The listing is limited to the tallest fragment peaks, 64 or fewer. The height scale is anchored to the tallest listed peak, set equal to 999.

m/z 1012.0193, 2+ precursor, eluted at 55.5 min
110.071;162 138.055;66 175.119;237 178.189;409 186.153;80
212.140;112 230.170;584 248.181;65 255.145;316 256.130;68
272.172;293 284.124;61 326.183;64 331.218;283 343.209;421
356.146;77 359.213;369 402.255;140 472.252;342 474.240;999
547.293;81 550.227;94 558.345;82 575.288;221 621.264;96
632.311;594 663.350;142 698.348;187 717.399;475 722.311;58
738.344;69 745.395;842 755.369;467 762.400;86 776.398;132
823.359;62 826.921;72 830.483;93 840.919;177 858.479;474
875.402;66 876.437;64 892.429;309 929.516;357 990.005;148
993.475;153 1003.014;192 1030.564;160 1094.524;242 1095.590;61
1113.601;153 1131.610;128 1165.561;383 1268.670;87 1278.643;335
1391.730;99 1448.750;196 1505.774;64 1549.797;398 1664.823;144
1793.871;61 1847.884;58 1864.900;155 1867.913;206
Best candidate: (tmt)-EDTGLLATTHGPEEAPR (0.99)
Elemental formula: C83[13C]4H140N23[15N]O31
Theoretical neutral mass: 2022.0221 Da
Cleavages seen: 15 of 16
Protein: Perilipin-4 (PLIN4, Q96Q06)
Location: 1132-1148
Protein's organism: Homo sapiens
Precursor neutral mass: 2022.024 Da
Peaks accounted for: imm. H at 110.07, y1 at 175.12, cleaved tag at 230.17, y2-17 at 255.15, y2 at 272.17, int GPE at 284.12, y3-17 at 326.18, a1 at 331.22, y3 at 343.21, int PEE at 356.15, b1 at 359.21, y4 at 472.25, b2 at 474.24, a3 at 547.29, b3 at 575.29, b4 at 632.31, b11^2+ at 663.35, y6 at 698.35, a5 at 717.40, y7-17 at 738.34, b5 at 745.40, y7 at 755.37, b13^2+ at 776.40, a6 at 830.48, b14^2+ at 840.92, b6 at 858.48, y8-17 at 875.40, b15^2+ at 876.44, y8 at 892.43, b7 at 929.52, y9 at 993.48, parent-18^2+ at 1003.01, b8 at 1030.56, y10 at 1094.52, b9-18 at 1113.60, b9 at 1131.61, y11 at 1165.56, b10 at 1268.67, y12 at 1278.64, y13 at 1391.73, y14 at 1448.75, y15 at 1549.80, y16 at 1664.82

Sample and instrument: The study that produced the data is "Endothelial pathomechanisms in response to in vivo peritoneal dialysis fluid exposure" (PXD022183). Sample source (organism): Homo sapiens. Cleaved with trypsin. The mass spectrometer used was Q Exactive, with HCD as the fragmentation method.